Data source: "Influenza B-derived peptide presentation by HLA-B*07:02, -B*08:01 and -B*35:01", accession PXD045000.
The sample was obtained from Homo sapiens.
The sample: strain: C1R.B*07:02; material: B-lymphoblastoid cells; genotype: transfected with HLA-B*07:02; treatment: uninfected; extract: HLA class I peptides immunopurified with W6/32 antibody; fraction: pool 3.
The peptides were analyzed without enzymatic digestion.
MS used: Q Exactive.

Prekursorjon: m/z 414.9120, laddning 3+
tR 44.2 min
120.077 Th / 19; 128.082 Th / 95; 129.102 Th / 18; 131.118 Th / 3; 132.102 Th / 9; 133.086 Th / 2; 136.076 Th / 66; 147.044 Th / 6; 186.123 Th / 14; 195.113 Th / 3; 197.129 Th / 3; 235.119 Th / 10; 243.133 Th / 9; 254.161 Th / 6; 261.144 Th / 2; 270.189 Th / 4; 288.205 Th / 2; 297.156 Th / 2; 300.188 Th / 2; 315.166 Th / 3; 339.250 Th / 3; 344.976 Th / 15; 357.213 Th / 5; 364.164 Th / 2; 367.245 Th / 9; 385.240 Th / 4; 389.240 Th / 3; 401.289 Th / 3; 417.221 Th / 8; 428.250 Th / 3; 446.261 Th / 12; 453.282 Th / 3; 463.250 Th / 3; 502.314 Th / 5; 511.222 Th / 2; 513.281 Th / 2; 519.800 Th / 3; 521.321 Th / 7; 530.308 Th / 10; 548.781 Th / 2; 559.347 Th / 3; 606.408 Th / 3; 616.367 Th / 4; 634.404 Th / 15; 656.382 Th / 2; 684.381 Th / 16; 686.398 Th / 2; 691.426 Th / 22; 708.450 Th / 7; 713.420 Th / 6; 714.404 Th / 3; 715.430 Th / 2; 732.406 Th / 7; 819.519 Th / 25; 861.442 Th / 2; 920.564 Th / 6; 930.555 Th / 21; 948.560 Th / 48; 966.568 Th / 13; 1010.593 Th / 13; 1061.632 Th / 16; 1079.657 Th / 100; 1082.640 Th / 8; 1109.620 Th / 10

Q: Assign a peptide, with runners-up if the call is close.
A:
1. YPRIPGLGKEL | 99%

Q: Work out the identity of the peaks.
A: 132.102 y1, 136.076 Y immonium, 243.133 y2-H2O, 261.144 y2, 297.156 internal GKE-H2O, 315.166 internal GKE, 357.213 y7 2+, 367.245 internal PRI, 389.240 y3, 417.221 b3, 428.250 y4-H2O, 446.261 y4, 453.282 internal PGLGK, 502.314 a4, 513.281 b4-NH3, 521.321 internal PRIPG, 530.308 b4, 559.347 y5, 616.367 y6, 634.404 internal PRIPGL, 684.381 b6, 713.420 y7, 1079.657 y10